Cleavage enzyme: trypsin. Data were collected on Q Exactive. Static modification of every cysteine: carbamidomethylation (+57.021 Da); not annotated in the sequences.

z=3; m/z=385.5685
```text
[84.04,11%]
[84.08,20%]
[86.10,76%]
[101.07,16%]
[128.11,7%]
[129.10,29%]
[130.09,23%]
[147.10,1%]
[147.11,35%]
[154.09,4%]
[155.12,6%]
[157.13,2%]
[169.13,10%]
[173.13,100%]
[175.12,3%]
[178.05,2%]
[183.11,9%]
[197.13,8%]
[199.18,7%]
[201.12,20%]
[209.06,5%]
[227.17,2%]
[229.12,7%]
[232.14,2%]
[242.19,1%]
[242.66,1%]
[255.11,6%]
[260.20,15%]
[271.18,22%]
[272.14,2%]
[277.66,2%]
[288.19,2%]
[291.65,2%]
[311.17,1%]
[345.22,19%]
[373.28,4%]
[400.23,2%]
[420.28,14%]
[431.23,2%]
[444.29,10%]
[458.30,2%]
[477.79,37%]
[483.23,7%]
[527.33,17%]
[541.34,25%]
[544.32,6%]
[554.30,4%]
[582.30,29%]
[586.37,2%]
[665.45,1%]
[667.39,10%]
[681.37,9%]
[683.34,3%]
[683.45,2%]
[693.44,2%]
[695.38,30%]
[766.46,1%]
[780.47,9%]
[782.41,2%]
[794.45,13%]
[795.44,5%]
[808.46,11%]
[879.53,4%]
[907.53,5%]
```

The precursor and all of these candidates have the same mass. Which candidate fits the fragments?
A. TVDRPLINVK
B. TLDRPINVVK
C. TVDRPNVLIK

C, that is, TVDRPNVLIK. Matches (b and y ions) = 6 for A, 3 for B and 8 for C.

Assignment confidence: confident, 99%
Fragment assignments: {"imm K-NH3": 84.08, "imm L/I": 86.10, "y1-H2O+": 129.10, "y1-NH3+": 130.09, "y1+": 147.11, "a2+": 173.13, "b2-H2O+": 183.11, "int. LI-CO": 199.18, "b2+": 201.12, "int. LI": 227.17, "y2-H2O+": 242.19, "y2+": 260.20, "int. DR": 272.14, "int. PNV": 311.17, "y3+": 373.28, "y7++": 420.28, "y8++": 477.79, "int. DRPN": 483.23, "y9++": 527.33, "b7+": 782.41}